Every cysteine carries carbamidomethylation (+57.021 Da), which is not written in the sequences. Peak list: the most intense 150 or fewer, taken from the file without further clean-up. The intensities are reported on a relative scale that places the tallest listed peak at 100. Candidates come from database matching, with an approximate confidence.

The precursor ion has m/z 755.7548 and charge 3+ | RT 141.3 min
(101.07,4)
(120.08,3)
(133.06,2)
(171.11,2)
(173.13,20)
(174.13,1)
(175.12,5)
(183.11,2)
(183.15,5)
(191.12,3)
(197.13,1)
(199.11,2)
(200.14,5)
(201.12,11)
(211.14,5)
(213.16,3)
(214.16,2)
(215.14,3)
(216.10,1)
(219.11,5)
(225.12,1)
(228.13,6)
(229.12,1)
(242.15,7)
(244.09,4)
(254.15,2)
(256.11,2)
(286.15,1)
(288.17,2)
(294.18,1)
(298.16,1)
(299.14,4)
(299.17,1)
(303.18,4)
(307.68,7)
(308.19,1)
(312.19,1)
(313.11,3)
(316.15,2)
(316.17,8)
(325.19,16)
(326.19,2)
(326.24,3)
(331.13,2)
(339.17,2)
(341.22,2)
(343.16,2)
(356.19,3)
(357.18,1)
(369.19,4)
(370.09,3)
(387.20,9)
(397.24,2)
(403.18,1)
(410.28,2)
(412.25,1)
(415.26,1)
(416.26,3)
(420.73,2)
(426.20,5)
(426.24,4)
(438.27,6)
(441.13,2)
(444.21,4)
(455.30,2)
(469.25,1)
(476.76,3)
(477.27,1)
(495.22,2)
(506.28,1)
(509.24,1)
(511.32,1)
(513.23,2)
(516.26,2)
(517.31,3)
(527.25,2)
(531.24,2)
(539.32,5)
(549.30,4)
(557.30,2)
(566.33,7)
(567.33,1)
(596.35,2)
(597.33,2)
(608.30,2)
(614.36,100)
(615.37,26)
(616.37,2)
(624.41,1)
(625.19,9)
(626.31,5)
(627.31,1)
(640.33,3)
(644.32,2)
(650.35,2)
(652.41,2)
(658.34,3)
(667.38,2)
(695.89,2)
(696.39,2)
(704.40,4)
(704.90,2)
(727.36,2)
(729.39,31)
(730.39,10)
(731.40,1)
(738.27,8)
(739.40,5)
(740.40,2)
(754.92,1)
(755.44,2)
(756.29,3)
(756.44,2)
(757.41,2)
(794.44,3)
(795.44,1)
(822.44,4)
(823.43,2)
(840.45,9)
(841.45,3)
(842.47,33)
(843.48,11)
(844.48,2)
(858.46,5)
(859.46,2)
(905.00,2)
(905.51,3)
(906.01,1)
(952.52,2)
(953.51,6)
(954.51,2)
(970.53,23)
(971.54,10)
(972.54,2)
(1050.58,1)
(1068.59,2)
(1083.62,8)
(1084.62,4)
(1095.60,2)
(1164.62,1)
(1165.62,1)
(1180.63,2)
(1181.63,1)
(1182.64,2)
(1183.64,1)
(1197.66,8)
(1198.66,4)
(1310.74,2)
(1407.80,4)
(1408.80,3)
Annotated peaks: y1 175.12, y2 303.18, y3 416.26, y4 517.31, y5 614.36, y5²⁺ 307.68, y6 729.39, y7 842.47, y8 970.53, y9 1083.62, y10 1197.66, y11 1310.74, y12 1407.80, y12²⁺ 704.40, b2 201.12, b3 316.15, b4 444.21, b5 531.24, b6 644.32, b7 757.41, b8 858.46, b10 1068.59, b11 1182.64, y2-NH3 286.15, y5-H2O 596.35, y5-NH3 597.33, y5-NH3²⁺ 299.17, y6-H2O²⁺ 356.19, y8-H2O 952.52, y8-NH3 953.51, y8-H2O²⁺ 476.76, y10-NH3 1180.63, y12-NH3²⁺ 695.89, b2-H2O 183.11, b4-H2O 426.20, b5-H2O 513.23, b6-H2O 626.31, b7-H2O 739.40, b8-H2O 840.45, b10-H2O 1050.58, b11-H2O 1164.62, b11-NH3 1165.62, a2 173.13, int(TP-CO) 171.11, int(PL-CO) 183.15, int(LT-H2O) 197.13, int(TP) 199.11, int(LN-CO) 200.14, int(PL) 211.14, int(LQ-CO) 214.16, int(LT) 215.14, int(QS) 216.10, int(LN) 228.13, int(ID) 229.12, int(LQ) 242.15, int(N(+0.98)Q) 244.09, int(LTP-H2O) 294.18, int(LTP) 312.19, int(N(+0.98)QS-H2O) 313.11, int(PLN) 325.19, int(N(+0.98)QS) 331.13, int(LNL) 341.22, int(VN(+0.98)Q) 343.16, int(QID) 357.18, int(SLLT) 415.26, int(TPLN) 426.24, int(PLNL) 438.27, int(PLNLQ) 566.33, immonium Q 101.07, a2 iso1 174.13, y5²⁺ iso1 308.19, int(PLN) iso1 326.19, y8-H2O²⁺ iso1 477.27, int(PLNLQ) iso1 567.33, y5 iso1 615.37, y5 iso2 616.37, y12-NH3²⁺ iso1 696.39, y12²⁺ iso1 704.90, y6 iso1 730.39, y6 iso2 731.40, b7-H2O iso1 740.40, b8-H2O iso1 841.45, y7 iso1 843.48, y7 iso2 844.48, b8 iso1 859.46, y8-NH3 iso1 954.51, y8 iso1 971.54, y8 iso2 972.54, y9 iso1 1084.62, y10-NH3 iso1 1181.63, b11 iso1 1183.64, y10 iso1 1198.66, y12 iso1 1408.80
Assignment: TVN(+0.98)QSLLTPLNLQIDPTIQR
ID confidence: fairly confident
Next best: TVNQ(+0.98)SLLTPLNLQIDPTIQR (doubtful)
These differ only in where the modification sits.
PTMs: deamidation on N3; Chemical formula: C99H169N27O33; Backbone bonds with an ion: 18 of 19; Protein: Keratin, type II cytoskeletal 6A (KRT6A, P02538); Location: 139-158; Species: Homo sapiens; Precursor neutral mass: 2264.243 Da; Residues the ladder does not order: T1-V2

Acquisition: Sample: Homo sapiens. Sample conditions: material: stimulated saliva; extract: LysC and trypsin digest; method: nano-LC C18 reversed phase, Q Exactive HF, top12 DDA HCD. Ions fragmented via HCD.